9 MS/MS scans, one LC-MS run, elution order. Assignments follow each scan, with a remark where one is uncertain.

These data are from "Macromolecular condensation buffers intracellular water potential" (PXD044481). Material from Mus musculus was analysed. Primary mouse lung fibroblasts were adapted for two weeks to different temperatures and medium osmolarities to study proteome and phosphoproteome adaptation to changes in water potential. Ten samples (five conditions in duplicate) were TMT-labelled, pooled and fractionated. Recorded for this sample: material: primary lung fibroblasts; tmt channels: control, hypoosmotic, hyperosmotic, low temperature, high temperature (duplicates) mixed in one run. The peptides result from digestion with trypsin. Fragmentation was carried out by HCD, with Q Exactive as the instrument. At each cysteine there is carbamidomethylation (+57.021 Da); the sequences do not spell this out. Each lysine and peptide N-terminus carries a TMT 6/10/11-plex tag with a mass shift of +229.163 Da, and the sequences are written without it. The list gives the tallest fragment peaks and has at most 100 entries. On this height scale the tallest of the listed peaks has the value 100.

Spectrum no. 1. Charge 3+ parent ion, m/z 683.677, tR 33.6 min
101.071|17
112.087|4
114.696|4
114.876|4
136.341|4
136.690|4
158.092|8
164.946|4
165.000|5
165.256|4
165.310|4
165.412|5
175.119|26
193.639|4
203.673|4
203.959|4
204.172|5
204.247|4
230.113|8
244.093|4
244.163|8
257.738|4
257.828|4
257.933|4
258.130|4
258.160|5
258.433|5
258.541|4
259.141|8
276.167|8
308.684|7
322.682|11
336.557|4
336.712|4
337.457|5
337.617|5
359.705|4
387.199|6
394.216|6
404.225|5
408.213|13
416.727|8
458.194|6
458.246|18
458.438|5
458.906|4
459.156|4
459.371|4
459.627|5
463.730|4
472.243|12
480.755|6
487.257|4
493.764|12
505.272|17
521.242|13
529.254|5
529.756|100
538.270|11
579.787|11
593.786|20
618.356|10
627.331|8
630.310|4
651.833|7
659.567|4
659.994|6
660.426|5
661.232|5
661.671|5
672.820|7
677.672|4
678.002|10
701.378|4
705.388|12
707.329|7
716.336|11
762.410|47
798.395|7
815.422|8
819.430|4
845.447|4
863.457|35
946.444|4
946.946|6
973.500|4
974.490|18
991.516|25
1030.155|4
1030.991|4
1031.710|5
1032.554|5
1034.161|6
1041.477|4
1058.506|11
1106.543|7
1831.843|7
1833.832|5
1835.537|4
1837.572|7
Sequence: REEGNQDQTGSLTQTR 0.99
Formula: C78[13C]4H138N27[15N]O33
Theoretical neutral mass: 2048.0086 Da
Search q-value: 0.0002
Residues the ladder does not order: none
Identified fragments: 101.071 [Imm-Q] | 112.087 [Imm-R-NH3] | 158.092 [y1-NH3+] | 175.119 [y1+] | 193.639 [b1++] | 230.113 [int. QT] | 244.093 [int. QD] | 258.160 [b2++] | 259.141 [y2-NH3+] | 276.167 [y2+] | 322.682 [b3++] | 387.199 [y3-NH3+] | 404.225 [y3+] | 408.213 [b5++] | 463.730 [b6-NH3++] | 472.243 [b6++] | 487.257 [y4-H2O+] | 505.272 [y4+] | 521.242 [b7-NH3++] | 529.756 [b7++] | 593.786 [b8++] | 618.356 [y5+] | 627.331 [b3-NH3+] | 672.820 [b10++] | 677.672 [precursor-H2O+++] | 678.002 [precursor-NH3+++] | 701.378 [b4+] | 705.388 [y6+] | 707.329 [b11-H2O++] | 716.336 [b11++] | 762.410 [y7+] | 798.395 [b5-NH3+] | 815.422 [b5+] | 845.447 [y8-H2O+] | 863.457 [y8+] | 973.500 [y9-H2O+] | 974.490 [y9-NH3+] | 991.516 [y9+] | 1041.477 [b7-NH3+] | 1058.506 [b7+] | 1106.543 [y10+]

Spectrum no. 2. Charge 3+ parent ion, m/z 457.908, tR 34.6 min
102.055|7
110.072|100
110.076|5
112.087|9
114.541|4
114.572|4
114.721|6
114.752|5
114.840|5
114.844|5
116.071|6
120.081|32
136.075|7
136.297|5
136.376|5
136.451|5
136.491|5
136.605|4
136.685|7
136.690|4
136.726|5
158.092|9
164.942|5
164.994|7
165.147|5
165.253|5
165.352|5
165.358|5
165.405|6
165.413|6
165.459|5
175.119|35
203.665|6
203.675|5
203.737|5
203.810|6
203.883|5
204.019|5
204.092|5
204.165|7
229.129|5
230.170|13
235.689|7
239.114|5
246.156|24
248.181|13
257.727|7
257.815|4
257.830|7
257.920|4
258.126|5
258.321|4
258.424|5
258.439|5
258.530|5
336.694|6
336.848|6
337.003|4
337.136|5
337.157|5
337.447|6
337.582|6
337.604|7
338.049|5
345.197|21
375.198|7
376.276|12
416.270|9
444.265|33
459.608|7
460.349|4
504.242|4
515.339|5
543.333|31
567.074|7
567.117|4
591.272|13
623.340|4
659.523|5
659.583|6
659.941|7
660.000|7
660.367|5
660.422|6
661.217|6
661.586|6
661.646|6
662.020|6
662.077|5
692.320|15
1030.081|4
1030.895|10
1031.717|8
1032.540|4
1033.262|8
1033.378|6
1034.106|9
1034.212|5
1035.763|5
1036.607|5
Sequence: DVVHTSEEAR 0.99
Formula: C54[13C]4H95N16[15N]O21
Theoretical neutral mass: 1370.6993 Da
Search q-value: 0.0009
Residues the ladder does not order: none
Identified fragments: 102.055 [Imm-E] | 110.072 [Imm-H] | 112.087 [Imm-R-NH3] | 158.092 [y1-NH3+] | 175.119 [y1+] | 229.129 [y2-NH3+] | 230.170 [whole tag] | 246.156 [y2+] | 345.197 [b1+] | 375.198 [y3+] | 416.270 [a2+] | 444.265 [b2+] | 504.242 [y4+] | 515.339 [a3+] | 543.333 [b3+] | 591.272 [y5+] | 692.320 [y6+]

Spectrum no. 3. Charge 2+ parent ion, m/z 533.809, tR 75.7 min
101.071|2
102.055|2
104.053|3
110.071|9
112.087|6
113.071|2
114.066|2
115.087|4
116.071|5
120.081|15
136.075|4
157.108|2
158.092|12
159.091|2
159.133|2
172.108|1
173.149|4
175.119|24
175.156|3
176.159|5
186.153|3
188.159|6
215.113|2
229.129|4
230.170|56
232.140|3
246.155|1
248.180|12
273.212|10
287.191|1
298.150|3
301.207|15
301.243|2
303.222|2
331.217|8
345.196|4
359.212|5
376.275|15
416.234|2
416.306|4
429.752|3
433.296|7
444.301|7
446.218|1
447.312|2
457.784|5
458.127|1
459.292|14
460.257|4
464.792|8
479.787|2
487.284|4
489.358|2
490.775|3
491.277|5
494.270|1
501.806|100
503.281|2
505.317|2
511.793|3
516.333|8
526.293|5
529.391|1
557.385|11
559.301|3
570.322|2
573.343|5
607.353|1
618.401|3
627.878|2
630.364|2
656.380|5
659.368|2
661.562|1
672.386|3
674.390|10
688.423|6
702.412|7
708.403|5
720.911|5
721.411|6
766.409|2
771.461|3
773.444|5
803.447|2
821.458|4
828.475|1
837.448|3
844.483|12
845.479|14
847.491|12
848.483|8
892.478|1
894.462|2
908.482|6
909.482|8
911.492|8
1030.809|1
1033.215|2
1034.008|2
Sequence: ETLTFAR 0.99
Formula: C45[13C]4H80N11[15N]O14
Theoretical neutral mass: 1065.6021 Da
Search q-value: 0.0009
Residues the ladder does not order: none
Identified fragments: 102.055 [Imm-E] | 112.087 [Imm-R-NH3] | 120.081 [Imm-F] | 157.108 [y1-H2O+] | 158.092 [y1-NH3+] | 175.119 [y1+] | 229.129 [y2-NH3+] | 230.170 [whole tag] | 246.155 [y2+] | 331.217 [a1+] | 359.212 [b1+] | 460.257 [b2+] | 494.270 [y4+] | 573.343 [b3+] | 607.353 [y5+] | 656.380 [b4-H2O+] | 674.390 [b4+] | 708.403 [y6+] | 803.447 [b5-H2O+] | 821.458 [b5+]

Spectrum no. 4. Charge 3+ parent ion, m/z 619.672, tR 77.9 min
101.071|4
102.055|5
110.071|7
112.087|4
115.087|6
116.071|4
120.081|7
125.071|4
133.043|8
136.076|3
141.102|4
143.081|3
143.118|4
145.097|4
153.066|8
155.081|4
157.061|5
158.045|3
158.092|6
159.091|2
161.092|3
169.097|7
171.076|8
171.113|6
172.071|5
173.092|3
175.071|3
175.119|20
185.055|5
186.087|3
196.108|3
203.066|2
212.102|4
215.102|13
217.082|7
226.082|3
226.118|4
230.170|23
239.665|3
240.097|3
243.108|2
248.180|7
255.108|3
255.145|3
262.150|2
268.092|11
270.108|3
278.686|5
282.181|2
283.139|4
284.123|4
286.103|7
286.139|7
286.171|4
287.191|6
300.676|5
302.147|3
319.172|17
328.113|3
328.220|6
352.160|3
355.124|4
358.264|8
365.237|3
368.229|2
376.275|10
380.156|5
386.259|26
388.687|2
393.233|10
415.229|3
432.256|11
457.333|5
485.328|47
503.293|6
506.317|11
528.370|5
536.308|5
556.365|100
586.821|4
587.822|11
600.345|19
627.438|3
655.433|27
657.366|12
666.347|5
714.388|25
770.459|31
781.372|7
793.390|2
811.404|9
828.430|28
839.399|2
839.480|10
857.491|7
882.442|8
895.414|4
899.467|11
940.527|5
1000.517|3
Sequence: GVVAVDSTANGGPALGSR 0.99
Formula: C75[13C]4H134N23[15N]O27
Theoretical neutral mass: 1855.9955 Da
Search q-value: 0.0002
Residues the ladder does not order: none
Identified fragments: 112.087 [Imm-R-NH3] | 141.102 [int. PA-CO] | 143.118 [int. VA-CO] | 145.097 [int. TA-CO] | 155.081 [int. GP] | 158.092 [y1-NH3+] | 169.097 [int. PA] | 171.113 [int. VA] | 172.071 [int. NG] | 173.092 [int. TA] | 175.071 [int. DS-CO] | 175.119 [y1+] | 185.055 [int. DS-H2O] | 186.087 [int. AN] | 203.066 [int. DS] | 212.102 [int. GGP] | 215.102 [int. VD] | 226.118 [int. GPA] | 230.170 [whole tag] | 243.108 [int. ANG] | 262.150 [y2+] | 282.181 [int. PAL] | 283.139 [int. GGPA] | 286.139 [int. AVD] | 287.191 [b1+] | 300.676 [y6++] | 302.147 [y3-NH3+] | 319.172 [y3+] | 358.264 [a2+] | 386.259 [b2+] | 415.229 [y4-NH3+] | 432.256 [y4+] | 457.333 [a3+] | 485.328 [b3+] | 503.293 [y5+] | 528.370 [a4+] | 556.365 [b4+] | 600.345 [y6+] | 627.438 [a5+] | 655.433 [b5+] | 657.366 [y7+] | 714.388 [y8+] | 770.459 [b6+] | 811.404 [y9-NH3+] | 828.430 [y9+] | 839.480 [b7-H2O+] | 857.491 [b7+] | 882.442 [y10-NH3+] | 899.467 [y10+] | 940.527 [b8-H2O+] | 1000.517 [y11+]

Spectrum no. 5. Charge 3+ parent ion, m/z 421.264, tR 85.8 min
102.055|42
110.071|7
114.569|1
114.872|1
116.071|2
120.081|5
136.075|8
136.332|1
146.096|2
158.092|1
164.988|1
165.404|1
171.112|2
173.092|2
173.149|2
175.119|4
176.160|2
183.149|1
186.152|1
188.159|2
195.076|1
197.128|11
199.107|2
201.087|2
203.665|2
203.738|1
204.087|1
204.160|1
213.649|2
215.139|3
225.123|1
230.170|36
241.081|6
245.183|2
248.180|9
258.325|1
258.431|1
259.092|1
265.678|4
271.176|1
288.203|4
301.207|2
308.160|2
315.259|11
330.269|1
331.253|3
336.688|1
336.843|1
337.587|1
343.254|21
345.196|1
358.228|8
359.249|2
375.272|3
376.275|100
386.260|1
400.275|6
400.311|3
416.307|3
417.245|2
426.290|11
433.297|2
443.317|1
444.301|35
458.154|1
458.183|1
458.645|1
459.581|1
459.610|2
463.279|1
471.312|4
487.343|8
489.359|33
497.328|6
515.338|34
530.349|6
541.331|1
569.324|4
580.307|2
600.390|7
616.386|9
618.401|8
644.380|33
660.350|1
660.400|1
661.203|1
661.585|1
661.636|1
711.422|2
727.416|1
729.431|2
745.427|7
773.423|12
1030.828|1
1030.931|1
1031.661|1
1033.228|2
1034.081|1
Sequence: LTAEELK 0.50 / ITAEELK 0.30 / ITAEEIK 0.15
These differ only by I and L, which have the same mass.
Identified fragments for the first candidate: 102.055 [Imm-E] | 173.092 [int. TA] | 201.087 [int. AE] | 230.170 [whole tag] | 241.081 [int. EE-H2O] | 245.183 [y2++] | 259.092 [int. EE] | 315.259 [a1+] | 343.254 [b1+] | 359.249 [y1-NH3+] | 376.275 [y1+] | 416.307 [a2+] | 426.290 [b2-H2O+] | 444.301 [b2+] | 487.343 [a3+] | 489.359 [y2+] | 497.328 [b3-H2O+] | 515.338 [b3+] | 600.390 [y3-H2O+] | 616.386 [a4+] | 618.401 [y3+] | 644.380 [b4+] | 729.431 [y4-H2O+] | 745.427 [a5+] | 773.423 [b5+]

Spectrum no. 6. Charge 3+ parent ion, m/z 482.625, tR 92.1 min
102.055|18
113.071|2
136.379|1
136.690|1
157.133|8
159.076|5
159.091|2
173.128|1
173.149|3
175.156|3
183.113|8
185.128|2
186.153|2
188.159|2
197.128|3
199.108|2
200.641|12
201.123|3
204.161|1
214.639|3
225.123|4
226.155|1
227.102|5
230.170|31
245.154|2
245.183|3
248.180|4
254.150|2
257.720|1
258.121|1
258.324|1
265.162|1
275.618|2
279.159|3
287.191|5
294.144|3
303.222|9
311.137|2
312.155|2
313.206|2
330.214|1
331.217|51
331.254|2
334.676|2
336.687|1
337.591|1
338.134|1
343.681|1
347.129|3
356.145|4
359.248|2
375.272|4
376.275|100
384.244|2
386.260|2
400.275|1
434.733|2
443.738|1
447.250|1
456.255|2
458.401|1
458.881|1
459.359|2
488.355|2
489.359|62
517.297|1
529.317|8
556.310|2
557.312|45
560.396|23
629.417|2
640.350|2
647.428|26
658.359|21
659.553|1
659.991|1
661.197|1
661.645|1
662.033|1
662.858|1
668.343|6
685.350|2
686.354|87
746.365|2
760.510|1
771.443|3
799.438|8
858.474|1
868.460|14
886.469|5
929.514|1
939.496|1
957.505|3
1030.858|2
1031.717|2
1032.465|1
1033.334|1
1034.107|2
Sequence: TPEELSAIK 0.99
Formula: C59[13C]8H114N12[15N]2O20
Theoretical neutral mass: 1444.8543 Da
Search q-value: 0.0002
Residues the ladder does not order: P2-E3
Identified fragments: 102.055 [Imm-E] | 157.133 [int. AI-CO] | 159.076 [int. SA] | 173.128 [int. LS-CO] | 183.113 [int. LS-H2O] | 185.128 [int. AI] | 199.108 [int. PE-CO] | 201.123 [int. LS] | 227.102 [int. PE] | 230.170 [whole tag] | 245.183 [y2++] | 303.222 [a1+] | 331.217 [b1+] | 338.134 [int. PEE-H2O] | 356.145 [int. PEE] | 359.248 [y1-NH3+] | 376.275 [y1+] | 400.275 [a2+] | 489.359 [y2+] | 529.317 [a3+] | 557.312 [b3+] | 560.396 [y3+] | 629.417 [y4-H2O+] | 647.428 [y4+] | 658.359 [a4+] | 668.343 [b4-H2O+] | 686.354 [b4+] | 760.510 [y5+] | 771.443 [a5+] | 799.438 [b5+] | 858.474 [a6+] | 868.460 [b6-H2O+] | 886.469 [b6+] | 929.514 [a7+] | 939.496 [b7-H2O+] | 957.505 [b7+]

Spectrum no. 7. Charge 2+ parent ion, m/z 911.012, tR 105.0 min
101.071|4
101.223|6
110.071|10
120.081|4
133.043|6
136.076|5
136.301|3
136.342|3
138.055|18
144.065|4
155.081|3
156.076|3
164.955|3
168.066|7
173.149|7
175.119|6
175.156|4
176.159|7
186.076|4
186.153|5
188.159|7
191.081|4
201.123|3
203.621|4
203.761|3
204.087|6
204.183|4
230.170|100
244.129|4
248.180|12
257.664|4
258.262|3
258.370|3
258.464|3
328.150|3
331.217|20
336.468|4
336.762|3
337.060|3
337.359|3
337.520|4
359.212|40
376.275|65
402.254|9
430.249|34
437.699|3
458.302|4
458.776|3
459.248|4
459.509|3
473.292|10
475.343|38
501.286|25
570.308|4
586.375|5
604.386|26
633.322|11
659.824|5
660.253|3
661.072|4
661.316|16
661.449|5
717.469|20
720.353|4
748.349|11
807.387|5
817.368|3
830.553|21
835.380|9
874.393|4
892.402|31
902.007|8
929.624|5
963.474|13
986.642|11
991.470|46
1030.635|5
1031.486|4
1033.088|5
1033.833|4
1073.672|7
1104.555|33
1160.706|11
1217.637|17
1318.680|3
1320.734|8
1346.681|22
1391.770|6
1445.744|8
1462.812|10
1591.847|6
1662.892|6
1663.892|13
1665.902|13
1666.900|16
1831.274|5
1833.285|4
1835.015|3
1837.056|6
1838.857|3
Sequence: EAACSSGVLLEVK 0.99
Formula: C73[13C]8H139N17[15N]2O25S
Theoretical neutral mass: 1820.0119 Da
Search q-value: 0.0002
Residues the ladder does not order: none
Identified fragments: 133.043 [Imm-C(cam)] | 230.170 [whole tag] | 244.129 [int. SGV] | 331.217 [a1+] | 359.212 [b1+] | 376.275 [y1+] | 402.254 [a2+] | 430.249 [b2+] | 473.292 [a3+] | 475.343 [y2+] | 501.286 [b3+] | 586.375 [y3-H2O+] | 604.386 [y3+] | 633.322 [a4+] | 661.316 [b4+] | 717.469 [y4+] | 720.353 [a5+] | 748.349 [b5+] | 807.387 [a6+] | 817.368 [b6-H2O+] | 830.553 [y5+] | 835.380 [b6+] | 874.393 [b7-H2O+] | 892.402 [b7+] | 902.007 [precursor-H2O++] | 929.624 [y6+] | 963.474 [a8+] | 986.642 [y7+] | 991.470 [b8+] | 1073.672 [y8+] | 1104.555 [b9+] | 1160.706 [y9+] | 1217.637 [b10+] | 1318.680 [a11+] | 1320.734 [y10+] | 1346.681 [b11+] | 1391.770 [y11+] | 1445.744 [b12+] | 1462.812 [y12+]

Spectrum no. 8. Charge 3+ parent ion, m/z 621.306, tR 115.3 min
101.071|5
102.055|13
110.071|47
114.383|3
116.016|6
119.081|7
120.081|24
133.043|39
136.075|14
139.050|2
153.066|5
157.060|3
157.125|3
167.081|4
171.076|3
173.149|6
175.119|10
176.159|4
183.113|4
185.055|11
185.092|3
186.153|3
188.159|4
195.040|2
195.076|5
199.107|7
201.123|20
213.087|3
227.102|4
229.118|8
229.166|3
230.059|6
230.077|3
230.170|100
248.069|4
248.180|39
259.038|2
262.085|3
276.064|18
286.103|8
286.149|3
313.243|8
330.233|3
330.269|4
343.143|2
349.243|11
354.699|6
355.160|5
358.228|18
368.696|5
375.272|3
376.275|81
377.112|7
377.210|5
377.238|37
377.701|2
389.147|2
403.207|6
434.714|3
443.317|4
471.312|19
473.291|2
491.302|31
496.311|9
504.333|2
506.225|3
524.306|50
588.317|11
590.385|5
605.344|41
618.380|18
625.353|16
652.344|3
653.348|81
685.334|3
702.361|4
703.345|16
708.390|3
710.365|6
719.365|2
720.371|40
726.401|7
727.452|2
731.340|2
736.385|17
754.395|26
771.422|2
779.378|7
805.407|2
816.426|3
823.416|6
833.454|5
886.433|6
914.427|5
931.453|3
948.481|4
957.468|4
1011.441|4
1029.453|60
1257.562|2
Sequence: FFETCDLDNDK 0.99
Formula: C76[13C]8H126N16[15N]2O27S
Theoretical neutral mass: 1860.8970 Da
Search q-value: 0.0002
Residues the ladder does not order: none
Identified fragments: 102.055 [Imm-E] | 120.081 [Imm-F] | 133.043 [Imm-C(cam)] | 201.123 [int. DL-CO] | 229.118 [int. DL] | 230.077 [int. DN] | 230.170 [whole tag] | 248.069 [int. CD-CO] | 262.085 [int. TC] | 276.064 [int. CD] | 349.243 [a1+] | 376.275 [y1+] | 377.112 [int. TCD] | 377.238 [b1+] | 389.147 [int. CDL] | 473.291 [y2-H2O+] | 491.302 [y2+] | 496.311 [a2+] | 524.306 [b2+] | 588.317 [y3-NH3+] | 605.344 [y3+] | 625.353 [a3+] | 653.348 [b3+] | 702.361 [y4-H2O+] | 703.345 [y4-NH3+] | 720.371 [y4+] | 726.401 [a4+] | 736.385 [b4-H2O+] | 754.395 [b4+] | 816.426 [y5-NH3+] | 833.454 [y5+] | 886.433 [a5+] | 914.427 [b5+] | 931.453 [y6-NH3+] | 948.481 [y6+] | 1011.441 [b6-H2O+] | 1029.453 [b6+] | 1257.562 [b8+]

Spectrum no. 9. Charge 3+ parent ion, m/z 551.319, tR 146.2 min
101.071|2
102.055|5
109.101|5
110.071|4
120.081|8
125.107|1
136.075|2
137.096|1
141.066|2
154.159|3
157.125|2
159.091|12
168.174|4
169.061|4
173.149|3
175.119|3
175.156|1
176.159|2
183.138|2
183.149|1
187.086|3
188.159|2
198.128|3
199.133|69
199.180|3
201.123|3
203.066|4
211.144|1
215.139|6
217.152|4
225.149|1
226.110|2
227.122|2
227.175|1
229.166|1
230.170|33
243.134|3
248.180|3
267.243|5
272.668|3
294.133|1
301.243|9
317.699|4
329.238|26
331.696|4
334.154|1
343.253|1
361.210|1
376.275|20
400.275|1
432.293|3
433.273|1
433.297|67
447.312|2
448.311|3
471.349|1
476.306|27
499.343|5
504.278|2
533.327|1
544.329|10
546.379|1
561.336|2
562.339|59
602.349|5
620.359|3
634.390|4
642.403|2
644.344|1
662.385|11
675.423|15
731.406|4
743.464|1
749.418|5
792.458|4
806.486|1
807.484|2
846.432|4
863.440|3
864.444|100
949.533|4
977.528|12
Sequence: VFWSDLLEGK 0.99
Formula: C73[13C]8H124N14[15N]2O20
Theoretical neutral mass: 1650.9387 Da
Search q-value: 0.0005
Residues the ladder does not order: none
Identified fragments: 102.055 [Imm-E] | 120.081 [Imm-F] | 159.091 [Imm-W] | 199.180 [int. LL-CO] | 203.066 [int. SD] | 215.139 [int. LE-CO] | 217.152 [y2++] | 227.175 [int. LL] | 230.170 [whole tag] | 243.134 [int. LE] | 272.668 [y3-H2O++] | 301.243 [a1+] | 329.238 [b1+] | 334.154 [int. FW] | 376.275 [y1+] | 433.297 [y2+] | 448.311 [a2+] | 476.306 [b2+] | 544.329 [y3-H2O+] | 562.339 [y3+] | 634.390 [a3+] | 662.385 [b3+] | 675.423 [y4+] | 731.406 [b4-H2O+] | 749.418 [b4+] | 846.432 [b5-H2O+] | 864.444 [b5+] | 949.533 [a6+] | 977.528 [b6+]